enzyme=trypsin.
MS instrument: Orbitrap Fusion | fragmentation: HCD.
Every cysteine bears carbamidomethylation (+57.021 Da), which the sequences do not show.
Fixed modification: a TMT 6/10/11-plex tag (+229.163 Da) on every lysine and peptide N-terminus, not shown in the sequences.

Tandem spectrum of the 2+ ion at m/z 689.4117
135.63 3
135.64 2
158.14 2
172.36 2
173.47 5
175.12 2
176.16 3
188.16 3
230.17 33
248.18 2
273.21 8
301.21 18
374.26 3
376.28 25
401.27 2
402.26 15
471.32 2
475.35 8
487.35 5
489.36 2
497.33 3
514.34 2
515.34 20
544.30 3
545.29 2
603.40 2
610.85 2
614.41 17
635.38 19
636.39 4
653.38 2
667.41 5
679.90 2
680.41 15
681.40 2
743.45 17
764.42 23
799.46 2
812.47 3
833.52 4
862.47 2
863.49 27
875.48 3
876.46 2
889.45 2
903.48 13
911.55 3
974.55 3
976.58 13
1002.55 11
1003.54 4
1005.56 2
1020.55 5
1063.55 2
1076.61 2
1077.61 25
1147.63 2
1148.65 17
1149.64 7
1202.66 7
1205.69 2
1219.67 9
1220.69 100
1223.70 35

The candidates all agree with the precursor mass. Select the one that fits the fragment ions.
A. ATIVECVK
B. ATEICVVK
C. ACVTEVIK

A, ATIVECVK.

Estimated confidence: very high, 99%
Fragment matches:
230.17 → cleaved tag
273.21 → a1+
301.21 → b1+
374.26 → a2+
376.28 → y1+
402.26 → b2+
475.35 → y2+
487.35 → a3+
497.33 → b3-H2O+
515.34 → b3+
614.41 → b4+
635.38 → y3+
680.41 → parent-H2O++
743.45 → b5+
764.42 → y4+
863.49 → y5+
875.48 → a6+
903.48 → b6+
976.58 → y6+
1002.55 → b7+
1077.61 → y7+